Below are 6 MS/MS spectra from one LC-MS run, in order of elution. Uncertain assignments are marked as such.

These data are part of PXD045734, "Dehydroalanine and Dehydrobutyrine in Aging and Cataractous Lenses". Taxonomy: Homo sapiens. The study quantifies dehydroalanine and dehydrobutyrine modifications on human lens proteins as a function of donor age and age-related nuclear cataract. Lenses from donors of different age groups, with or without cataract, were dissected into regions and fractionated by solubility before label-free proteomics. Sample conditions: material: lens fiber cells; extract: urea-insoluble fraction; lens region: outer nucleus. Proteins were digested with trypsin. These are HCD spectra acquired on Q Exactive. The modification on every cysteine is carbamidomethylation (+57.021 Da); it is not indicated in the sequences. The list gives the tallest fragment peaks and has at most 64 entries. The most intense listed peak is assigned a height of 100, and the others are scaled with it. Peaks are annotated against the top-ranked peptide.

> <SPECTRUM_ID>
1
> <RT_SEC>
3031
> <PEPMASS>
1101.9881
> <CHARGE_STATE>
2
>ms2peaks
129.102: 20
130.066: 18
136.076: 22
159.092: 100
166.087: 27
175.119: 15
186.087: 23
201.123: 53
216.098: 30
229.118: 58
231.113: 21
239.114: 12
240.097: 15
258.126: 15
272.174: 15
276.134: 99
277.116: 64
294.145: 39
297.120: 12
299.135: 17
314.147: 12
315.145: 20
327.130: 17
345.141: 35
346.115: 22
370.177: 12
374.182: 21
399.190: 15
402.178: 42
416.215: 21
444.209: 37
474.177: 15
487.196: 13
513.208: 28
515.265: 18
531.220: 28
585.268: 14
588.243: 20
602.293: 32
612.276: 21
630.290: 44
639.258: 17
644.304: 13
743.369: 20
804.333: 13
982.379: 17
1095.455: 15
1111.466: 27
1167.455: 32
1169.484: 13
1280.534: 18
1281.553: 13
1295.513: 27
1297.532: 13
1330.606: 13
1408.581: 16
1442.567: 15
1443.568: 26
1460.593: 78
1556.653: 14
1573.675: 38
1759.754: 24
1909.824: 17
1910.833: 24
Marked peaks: 136.076 [immonium Y], 159.092 [immonium W], 166.087 [y1], 186.087 [internal GQ], 201.123 [a2], 216.098 [internal SGA], 229.118 [b2], 239.114 [internal HT], 258.126 [internal AW], 276.134 [y2-H2O], 277.116 [y2-NH3], 294.145 [y2], 314.147 [internal GQQ], 315.145 [internal GAW], 345.141 [internal ESGA], 402.178 [internal SGAW], 416.215 [a5], 444.209 [b5], 474.177 [internal CGQQ], 487.196 [internal GYEH], 531.220 [internal YEHT], 602.293 [a6], 612.276 [b6-H2O], 630.290 [b6], 639.258 [y5], 743.369 [b7], 1111.466 [y9], 1330.606 [b12], 1443.568 [y12-NH3], 1460.593 [y12], 1556.653 [y13-NH3], 1573.675 [y13], 1759.754 [y14], 1909.824 [b17], 1910.833 [b17 13C]
Putative peptide: VESGAWIGYEHTSFCGQQF
Assignment confidence: high
PTMs: only the fixed ones; Theoretical neutral mass: 2201.9477 Da; Share of listed intensity explained: 70%; Bonds covered: 9 of 18

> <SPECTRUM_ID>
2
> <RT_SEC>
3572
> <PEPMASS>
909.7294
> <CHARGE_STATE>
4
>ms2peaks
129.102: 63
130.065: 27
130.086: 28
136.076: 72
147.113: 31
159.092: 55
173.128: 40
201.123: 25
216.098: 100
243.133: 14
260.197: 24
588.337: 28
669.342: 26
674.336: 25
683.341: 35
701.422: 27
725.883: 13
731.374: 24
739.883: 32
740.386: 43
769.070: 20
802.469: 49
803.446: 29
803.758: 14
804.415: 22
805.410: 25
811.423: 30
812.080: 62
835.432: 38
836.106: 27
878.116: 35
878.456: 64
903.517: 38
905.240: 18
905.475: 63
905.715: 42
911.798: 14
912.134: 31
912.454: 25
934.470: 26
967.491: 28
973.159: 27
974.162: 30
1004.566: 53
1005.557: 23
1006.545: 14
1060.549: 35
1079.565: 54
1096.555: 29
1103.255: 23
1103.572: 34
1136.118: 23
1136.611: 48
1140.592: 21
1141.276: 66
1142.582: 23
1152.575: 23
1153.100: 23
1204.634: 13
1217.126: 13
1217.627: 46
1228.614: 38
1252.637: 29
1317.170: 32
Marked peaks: 129.102 [y1-H2O], 130.086 [y1-NH3], 147.113 [y1], 173.128 [internal LS-CO], 201.123 [internal LS], 216.098 [b2], 243.133 [internal LE], 260.197 [y2], 588.337 [y5], 674.336 [b12-H2O²⁺], 683.341 [b12²⁺], 701.422 [y6], 731.374 [b19³⁺], 739.883 [b13²⁺], 740.386 [b13²⁺ 13C], 769.070 [b20³⁺], 802.469 [y7], 803.446 [y21³⁺], 804.415 [b14²⁺], 835.432 [b22³⁺], 878.116 [b23³⁺], 878.456 [b23³⁺ 13C], 903.517 [y8], 905.240 [precursor-H2O⁴⁺], 905.475 [precursor-NH3⁴⁺], 911.798 [b24³⁺], 912.134 [b24³⁺ 13C], 1004.566 [y9], 1006.545 [y18-NH3²⁺], 1079.565 [y19²⁺], 1096.555 [b19²⁺], 1103.255 [y29³⁺], 1136.118 [y20²⁺], 1136.611 [y20²⁺ 13C], 1153.100 [b20²⁺], 1204.634 [y21²⁺], 1217.126 [b21²⁺], 1228.614 [b11], 1252.637 [b22²⁺]
Putative peptide: SQLEEGREVLSHLQ[Deamidated]AQ[Deamidated]RVELQAQTTTLEQAIK
Assignment confidence: fairly high
PTMs: deamidation on Q14 and deamidation on Q16; Theoretical neutral mass: 3634.8802 Da; Share of listed intensity explained: 61%; Bonds covered: 17 of 31

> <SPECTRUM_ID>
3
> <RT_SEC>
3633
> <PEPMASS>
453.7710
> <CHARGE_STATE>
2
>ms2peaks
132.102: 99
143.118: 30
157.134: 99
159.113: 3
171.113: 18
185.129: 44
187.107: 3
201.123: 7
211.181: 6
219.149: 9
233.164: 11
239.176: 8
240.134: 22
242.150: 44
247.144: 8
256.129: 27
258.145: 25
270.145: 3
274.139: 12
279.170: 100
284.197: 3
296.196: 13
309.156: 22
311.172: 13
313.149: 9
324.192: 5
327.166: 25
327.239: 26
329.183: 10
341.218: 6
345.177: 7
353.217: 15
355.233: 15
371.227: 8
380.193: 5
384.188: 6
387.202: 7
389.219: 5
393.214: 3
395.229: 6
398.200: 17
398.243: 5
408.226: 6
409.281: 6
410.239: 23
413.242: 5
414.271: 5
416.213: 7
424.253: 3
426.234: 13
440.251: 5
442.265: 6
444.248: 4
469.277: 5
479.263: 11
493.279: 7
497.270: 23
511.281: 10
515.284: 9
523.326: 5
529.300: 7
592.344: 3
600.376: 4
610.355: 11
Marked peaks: 132.102 [y1], 143.118 [internal LG-CO], 157.134 [a2], 159.113 [internal SV-CO], 171.113 [internal LG], 185.129 [b2], 187.107 [internal SV], 201.123 [internal IS], 219.149 [internal VF-CO], 240.134 [internal GIS-H2O], 242.150 [b3], 247.144 [internal VF], 256.129 [internal SSV-H2O], 258.145 [internal GIS], 274.139 [internal SSV], 279.170 [y2], 284.197 [internal LGI], 327.239 [a4], 345.177 [internal GISS], 355.233 [b4], 371.227 [internal LGIS], 414.271 [a5], 424.253 [b5-H2O], 442.265 [b5], 529.300 [b6], 610.355 [b7-H2O]
Putative peptide: ALGISSVFL
Assignment confidence: high
PTMs: none; Theoretical neutral mass: 905.5222 Da; Share of listed intensity explained: 65%; Bonds covered: 7 of 8

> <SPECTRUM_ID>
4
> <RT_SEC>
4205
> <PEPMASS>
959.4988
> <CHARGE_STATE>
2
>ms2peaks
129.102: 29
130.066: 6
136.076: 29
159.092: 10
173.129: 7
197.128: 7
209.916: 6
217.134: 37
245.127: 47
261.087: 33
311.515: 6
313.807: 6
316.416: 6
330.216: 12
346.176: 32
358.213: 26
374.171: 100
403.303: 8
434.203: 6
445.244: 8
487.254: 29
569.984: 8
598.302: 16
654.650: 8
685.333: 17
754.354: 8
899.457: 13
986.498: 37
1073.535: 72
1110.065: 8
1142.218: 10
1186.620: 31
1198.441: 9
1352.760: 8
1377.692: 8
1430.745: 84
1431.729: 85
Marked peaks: no ion series assigned
Putative peptide: unassigned

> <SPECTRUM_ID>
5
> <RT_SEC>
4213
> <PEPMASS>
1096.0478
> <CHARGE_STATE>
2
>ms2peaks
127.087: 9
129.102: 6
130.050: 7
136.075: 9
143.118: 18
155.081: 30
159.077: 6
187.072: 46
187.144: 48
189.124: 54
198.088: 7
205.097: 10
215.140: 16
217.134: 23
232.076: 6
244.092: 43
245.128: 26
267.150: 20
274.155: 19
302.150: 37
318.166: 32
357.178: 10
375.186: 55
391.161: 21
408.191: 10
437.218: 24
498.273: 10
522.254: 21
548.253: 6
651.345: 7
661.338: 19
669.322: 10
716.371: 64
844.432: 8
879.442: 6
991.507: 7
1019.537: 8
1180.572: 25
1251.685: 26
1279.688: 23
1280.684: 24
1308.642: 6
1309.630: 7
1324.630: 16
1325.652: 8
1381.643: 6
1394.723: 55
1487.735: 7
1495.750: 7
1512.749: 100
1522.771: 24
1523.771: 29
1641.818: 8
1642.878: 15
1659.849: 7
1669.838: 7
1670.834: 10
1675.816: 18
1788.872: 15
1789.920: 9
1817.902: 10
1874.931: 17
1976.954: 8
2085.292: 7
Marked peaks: 127.087 [internal GP-CO], 136.075 [immonium Y], 155.081 [internal GP], 159.077 [internal GE-CO], 187.072 [internal GE], 187.144 [a2], 189.124 [y2], 205.097 [internal FG], 215.140 [b2], 217.134 [internal PF-CO], 244.092 [internal DQ], 245.128 [internal PF], 302.150 [internal GPF], 318.166 [y3], 357.178 [y4-H2O], 375.186 [y4], 391.161 [internal FDQ], 408.191 [internal PFY], 498.273 [b5-H2O], 522.254 [y5], 661.338 [b6-H2O], 669.322 [y6], 716.371 [internal PSRLFD], 1019.537 [b9], 1251.685 [a11], 1279.688 [b11], 1280.684 [b11 13C], 1394.723 [b12], 1512.749 [y13], 1522.771 [b13], 1523.771 [b13 13C], 1669.838 [b14], 1670.834 [b14 13C], 1675.816 [y14], 1976.954 [y17]
Putative peptide: TLGPFYPSRLFDQFFGEGL
Assignment confidence: high
PTMs: none; Theoretical neutral mass: 2190.0786 Da; Share of listed intensity explained: 75%; Bonds covered: 11 of 18

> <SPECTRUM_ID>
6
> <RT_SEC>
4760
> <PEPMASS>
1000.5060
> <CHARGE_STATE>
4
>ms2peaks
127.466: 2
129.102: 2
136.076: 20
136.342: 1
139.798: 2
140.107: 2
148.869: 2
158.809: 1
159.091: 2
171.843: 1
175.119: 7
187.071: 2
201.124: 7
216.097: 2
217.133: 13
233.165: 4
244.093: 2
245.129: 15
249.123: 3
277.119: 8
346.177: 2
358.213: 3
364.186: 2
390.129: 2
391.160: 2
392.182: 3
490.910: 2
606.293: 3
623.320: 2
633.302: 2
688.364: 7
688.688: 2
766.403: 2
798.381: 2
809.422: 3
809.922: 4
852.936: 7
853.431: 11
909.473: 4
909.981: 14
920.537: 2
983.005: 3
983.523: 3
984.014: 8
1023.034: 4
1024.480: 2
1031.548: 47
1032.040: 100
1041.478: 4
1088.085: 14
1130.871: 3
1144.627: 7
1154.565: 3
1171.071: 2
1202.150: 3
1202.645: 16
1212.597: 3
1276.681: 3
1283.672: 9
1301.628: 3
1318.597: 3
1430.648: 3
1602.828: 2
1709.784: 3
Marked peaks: 136.076 [immonium Y], 175.119 [y1], 233.165 [a2], 244.093 [internal GEG], 358.213 [internal LPF], 391.160 [internal FDQ], 392.182 [internal YDL], 633.302 [b5-H2O], 798.381 [b6], 809.422 [y13²⁺], 809.922 [y13²⁺ 13C], 852.936 [y14²⁺], 853.431 [y14²⁺ 13C], 909.473 [y15²⁺], 909.981 [y15²⁺ 13C], 983.005 [y16²⁺], 1023.034 [y17-NH3²⁺], 1031.548 [y17²⁺], 1041.478 [b9], 1088.085 [y18²⁺], 1144.627 [y19²⁺], 1154.565 [b10], 1202.150 [y20²⁺], 1202.645 [y20²⁺ 13C], 1212.597 [y9-NH3], 1283.672 [y21²⁺], 1301.628 [b11], 1430.648 [b12]
Putative peptide: LFDQFFGEGLFEYDLLPFLSSTISPYYRQSLFR with an M+3 precursor
Assignment confidence: fairly high
PTMs: none; Theoretical neutral mass: 3994.9822 Da; Share of listed intensity explained: 48%; Bonds covered: 14 of 32